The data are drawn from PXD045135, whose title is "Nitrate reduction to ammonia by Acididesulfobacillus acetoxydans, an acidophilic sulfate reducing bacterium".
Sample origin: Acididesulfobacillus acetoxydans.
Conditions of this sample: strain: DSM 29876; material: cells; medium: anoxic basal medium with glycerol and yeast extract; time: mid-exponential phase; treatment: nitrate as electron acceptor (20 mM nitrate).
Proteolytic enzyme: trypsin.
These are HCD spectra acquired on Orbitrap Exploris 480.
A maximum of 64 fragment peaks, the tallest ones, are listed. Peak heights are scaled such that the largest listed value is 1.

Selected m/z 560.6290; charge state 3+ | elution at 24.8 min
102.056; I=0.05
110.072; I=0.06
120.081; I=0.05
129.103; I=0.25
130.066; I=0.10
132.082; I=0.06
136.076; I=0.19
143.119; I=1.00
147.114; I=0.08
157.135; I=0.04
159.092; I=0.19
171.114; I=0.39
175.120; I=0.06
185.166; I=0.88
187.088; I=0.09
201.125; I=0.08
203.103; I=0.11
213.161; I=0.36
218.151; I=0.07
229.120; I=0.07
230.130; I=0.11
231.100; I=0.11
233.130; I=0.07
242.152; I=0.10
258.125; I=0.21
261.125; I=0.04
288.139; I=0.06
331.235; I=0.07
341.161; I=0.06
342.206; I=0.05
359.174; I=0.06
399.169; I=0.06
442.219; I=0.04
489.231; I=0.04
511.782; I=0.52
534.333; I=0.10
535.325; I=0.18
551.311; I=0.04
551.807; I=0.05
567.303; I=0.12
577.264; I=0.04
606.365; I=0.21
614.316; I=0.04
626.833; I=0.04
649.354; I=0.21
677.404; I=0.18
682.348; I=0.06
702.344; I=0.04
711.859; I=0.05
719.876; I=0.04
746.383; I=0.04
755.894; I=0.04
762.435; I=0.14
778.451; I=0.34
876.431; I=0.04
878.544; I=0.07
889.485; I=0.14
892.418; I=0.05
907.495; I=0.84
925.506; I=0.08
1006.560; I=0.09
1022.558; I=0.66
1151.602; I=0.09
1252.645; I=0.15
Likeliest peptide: GIAWTEPYIDTGTKK
Confidence: secure
PTMs: none
Molecular formula: C77H118N18O24
Cleavages seen: 10 of 14
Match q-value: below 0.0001
From protein: Methyl-accepting chemotaxis protein (MCP) signalling domain (DEACI_1067, A0A8S0WM98)
Position in protein: 142-156
Protein's organism: Acididesulfobacillus acetoxydans
Measured neutral mass: 1678.865 Da
Peak labels: 143.12: a2; 907.50: y8-18; 1022.56: y9; 511.78: y9(2+); 171.11: b2; 129.10: y1-18; 649.35: y6; 258.13: int. AW; 136.08: imm Y; 159.09: imm W; 1252.65: y11; 762.44: y7; 567.30: y10-18(2+); 231.10: int. TE; 203.10: int. TE-28; 230.13: int. AW-28; 534.33: y5; 242.15: b3; 1151.60: y10; 147.11: y1; 201.13: int. ID-28; 925.51: y8; 229.12: int. ID; 233.13: int. PY-28; 288.14: int. WT; 359.17: int. AWT; 341.16: int. AWT-18; 102.06: imm E; 719.88: y12(2+); 746.38: y13-18(2+); 261.13: int. PY; 626.83: y11(2+)
Another precursor seems to contribute: LVETAAGFLAK, 2+, precursor 560.33. Ions: 213.16: b2; 218.15: y2; 331.24: y3; 342.21: b3; 535.33: y5; 606.37: y6; 677.40: y7; 778.45: y8; 1006.56: y10